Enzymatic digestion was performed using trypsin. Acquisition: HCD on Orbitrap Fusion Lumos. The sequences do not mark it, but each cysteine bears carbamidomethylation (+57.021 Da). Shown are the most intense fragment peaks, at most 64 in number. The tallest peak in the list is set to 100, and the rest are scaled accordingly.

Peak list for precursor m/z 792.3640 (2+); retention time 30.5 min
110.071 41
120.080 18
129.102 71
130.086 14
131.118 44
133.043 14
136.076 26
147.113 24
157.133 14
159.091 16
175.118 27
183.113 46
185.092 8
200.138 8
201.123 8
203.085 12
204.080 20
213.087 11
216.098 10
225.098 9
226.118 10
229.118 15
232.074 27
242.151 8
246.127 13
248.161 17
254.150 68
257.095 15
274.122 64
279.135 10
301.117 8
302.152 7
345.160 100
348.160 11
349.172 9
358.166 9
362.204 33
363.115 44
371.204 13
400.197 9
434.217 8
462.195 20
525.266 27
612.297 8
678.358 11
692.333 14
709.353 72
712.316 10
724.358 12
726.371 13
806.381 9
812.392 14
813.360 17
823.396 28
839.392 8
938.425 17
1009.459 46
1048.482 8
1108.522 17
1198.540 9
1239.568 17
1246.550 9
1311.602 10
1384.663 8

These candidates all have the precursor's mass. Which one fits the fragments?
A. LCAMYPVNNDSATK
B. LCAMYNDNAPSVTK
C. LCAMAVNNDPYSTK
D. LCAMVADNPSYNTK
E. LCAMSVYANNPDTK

D

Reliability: 99%
Marked peaks:
129.102	y1-H2O
130.086	y1-NH3
133.043	C(cam) immonium
136.076	Y immonium
147.113	y1
185.092	int PS
203.085	int AM
204.080	int CA-CO
216.098	int NT
232.074	int CA
246.127	a2
248.161	y2
274.122	b2
301.117	int ADN
302.152	int AMV
345.160	b3
362.204	y3
363.115	int CAM
462.195	int NPSY
525.266	y4
612.297	y5
709.353	y6
823.396	y7
938.425	y8
1009.459	y9
1108.522	y10
1239.568	y11